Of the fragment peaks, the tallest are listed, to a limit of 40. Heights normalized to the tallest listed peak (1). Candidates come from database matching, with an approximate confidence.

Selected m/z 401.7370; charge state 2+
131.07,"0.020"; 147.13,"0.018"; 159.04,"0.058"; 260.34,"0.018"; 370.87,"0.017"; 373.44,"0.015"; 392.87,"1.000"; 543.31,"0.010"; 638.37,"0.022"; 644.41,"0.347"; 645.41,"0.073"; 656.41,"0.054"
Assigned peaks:
* 131.07 = a2
* 147.13 = y1
* 159.04 = b2
* 392.87 = precursor-H2O 2+
* 543.31 = b6
* 638.37 = b7-H2O
* 644.41 = y6
* 645.41 = y6 13C
* 656.41 = b7
Best match: GTGDIVIK
Confidence: 0.98
Elemental formula: C35H63N9O12; Calculated monoisotopic mass: 801.4596 Da; Mass error: -0.2 ppm; Explained intensity: 97%; Cleavages seen: 3 of 7; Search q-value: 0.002; Observed mass: 801.459 Da

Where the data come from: Organisms in this study: Bathymodiolus thermophilus and Bathymodiolus azoricus. The peptides result from digestion with trypsin. Fragment masses are of low resolution, good to about 0.5 m/z.